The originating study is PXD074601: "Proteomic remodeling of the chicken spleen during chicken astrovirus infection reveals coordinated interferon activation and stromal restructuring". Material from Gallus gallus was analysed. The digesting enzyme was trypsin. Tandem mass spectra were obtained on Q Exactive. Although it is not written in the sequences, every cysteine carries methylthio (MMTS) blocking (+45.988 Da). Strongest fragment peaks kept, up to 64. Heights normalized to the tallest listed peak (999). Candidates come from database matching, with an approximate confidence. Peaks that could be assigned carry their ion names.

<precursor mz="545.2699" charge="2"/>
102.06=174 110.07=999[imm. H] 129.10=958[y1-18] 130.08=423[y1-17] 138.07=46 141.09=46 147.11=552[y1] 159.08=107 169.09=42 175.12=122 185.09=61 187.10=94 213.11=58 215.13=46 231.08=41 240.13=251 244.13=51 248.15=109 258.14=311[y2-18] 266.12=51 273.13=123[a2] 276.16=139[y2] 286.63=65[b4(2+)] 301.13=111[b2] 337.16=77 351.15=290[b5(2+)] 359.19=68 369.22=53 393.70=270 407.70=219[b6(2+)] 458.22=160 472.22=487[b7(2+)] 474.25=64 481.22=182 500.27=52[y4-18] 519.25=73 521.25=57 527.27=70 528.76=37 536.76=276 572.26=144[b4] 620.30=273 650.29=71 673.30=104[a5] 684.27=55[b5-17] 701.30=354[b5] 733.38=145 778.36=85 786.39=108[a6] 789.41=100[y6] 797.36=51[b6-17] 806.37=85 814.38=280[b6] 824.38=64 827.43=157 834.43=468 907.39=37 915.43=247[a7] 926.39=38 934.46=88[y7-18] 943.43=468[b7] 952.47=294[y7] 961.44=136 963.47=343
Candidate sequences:
* HYRDELEK | confident
Modifications: none
Chemical formula: C47H72N14O16
Calculated monoisotopic mass: 1088.5251 Da
Precursor error: +0.2 ppm
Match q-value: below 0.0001
Species: Gallus gallus
Observed mass: 1088.525 Da
Residues whose order the peaks leave open: R3-D4